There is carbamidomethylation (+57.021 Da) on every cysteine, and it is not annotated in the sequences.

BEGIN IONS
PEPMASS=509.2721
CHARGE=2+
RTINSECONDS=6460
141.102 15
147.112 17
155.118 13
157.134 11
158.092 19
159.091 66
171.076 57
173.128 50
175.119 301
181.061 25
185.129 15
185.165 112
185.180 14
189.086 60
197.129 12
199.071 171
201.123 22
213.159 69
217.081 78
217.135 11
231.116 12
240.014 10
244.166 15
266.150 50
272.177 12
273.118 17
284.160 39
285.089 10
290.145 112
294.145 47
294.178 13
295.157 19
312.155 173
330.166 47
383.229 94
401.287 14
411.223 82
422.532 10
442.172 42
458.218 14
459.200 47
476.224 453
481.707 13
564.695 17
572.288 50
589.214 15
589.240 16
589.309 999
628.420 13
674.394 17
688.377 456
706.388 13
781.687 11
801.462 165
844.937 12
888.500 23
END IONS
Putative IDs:
* ESLVLWDR | almost certain, 99%
PTMs: none
Molecular formula: C46H72N12O14
Calculated monoisotopic mass: 1016.5291 Da
Precursor error: +0.5 ppm
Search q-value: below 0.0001
Source protein: Peptidase M48 domain-containing protein (B9G79_08795, A0A1Z3N889)
Protein positions: 219-226
Species: Bdellovibrio bacteriovorus
Fragment matches:
  158.092 y1-NH3
  159.091 immonium W
  173.128 int SL-CO
  175.119 y1
  185.165 int LV-CO
  189.086 a2
  199.071 b2-H2O
  201.123 int SL
  213.159 int LV
  217.081 b2
  273.118 y2-NH3
  290.145 y2
  295.157 y4++
  312.155 b3-H2O
  330.166 b3
  411.223 b4-H2O
  458.218 y3-H2O
  459.200 y3-NH3
  476.224 y3
  589.309 y4
  688.377 y5
  801.462 y6
  888.500 y7

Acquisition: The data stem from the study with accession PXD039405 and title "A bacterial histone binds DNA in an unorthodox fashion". Sample conditions: organism: Bdellovibrio bacteriovorus; material: cells; extract: whole cell extract; method: Q Exactive, HCD, 120 min gradient. Protease for the digest: trypsin. Fragment ions were generated by HCD.